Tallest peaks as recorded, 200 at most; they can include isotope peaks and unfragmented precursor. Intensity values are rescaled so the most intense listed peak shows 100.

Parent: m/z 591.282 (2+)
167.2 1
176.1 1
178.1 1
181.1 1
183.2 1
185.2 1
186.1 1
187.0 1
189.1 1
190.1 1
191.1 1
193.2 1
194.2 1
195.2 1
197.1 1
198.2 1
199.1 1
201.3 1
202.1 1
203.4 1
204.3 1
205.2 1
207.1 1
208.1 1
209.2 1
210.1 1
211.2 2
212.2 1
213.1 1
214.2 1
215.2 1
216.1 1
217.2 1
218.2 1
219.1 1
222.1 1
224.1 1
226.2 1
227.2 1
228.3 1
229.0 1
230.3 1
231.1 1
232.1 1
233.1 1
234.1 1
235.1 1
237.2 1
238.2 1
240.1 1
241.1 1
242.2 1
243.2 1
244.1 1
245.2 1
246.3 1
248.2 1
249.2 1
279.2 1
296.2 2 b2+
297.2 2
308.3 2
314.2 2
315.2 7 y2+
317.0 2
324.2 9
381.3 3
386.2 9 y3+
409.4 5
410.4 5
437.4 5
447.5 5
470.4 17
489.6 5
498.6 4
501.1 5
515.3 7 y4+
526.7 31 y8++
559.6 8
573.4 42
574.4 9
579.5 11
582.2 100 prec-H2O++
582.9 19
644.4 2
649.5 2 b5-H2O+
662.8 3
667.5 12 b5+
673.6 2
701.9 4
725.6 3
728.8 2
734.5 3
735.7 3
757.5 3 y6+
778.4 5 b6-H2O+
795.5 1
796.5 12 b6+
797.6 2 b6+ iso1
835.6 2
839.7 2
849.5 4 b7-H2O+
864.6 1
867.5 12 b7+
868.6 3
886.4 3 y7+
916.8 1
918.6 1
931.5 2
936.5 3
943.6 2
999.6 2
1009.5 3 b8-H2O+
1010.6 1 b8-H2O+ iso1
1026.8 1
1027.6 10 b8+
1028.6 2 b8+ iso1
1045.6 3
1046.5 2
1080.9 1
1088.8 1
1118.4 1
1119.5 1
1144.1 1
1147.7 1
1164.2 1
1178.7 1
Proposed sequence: ER(+10)ELEEAC(cam)K(+8) (confident)
Elemental formula: C34[13C]12H78N8[15N]6O19S
Explained intensity: 49%
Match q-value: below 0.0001
Organism: Staphylococcus aureus
Observed mass: 1180.549 Da

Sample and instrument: Origin (species): Staphylococcus aureus subsp. aureus str. Newman. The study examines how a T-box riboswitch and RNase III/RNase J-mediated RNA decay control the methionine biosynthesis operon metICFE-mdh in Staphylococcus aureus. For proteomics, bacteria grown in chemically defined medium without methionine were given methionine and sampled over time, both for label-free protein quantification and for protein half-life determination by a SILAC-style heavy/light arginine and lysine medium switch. Experimental condition: strain: Newman; material: cells; medium: chemically defined medium without methionine; treatment: methionine addition after methionine deprivation; dose: 10 mM methionine. Proteins were subjected to digestion with trypsin. Low-resolution MS/MS; allow 0.5 m/z on fragment masses.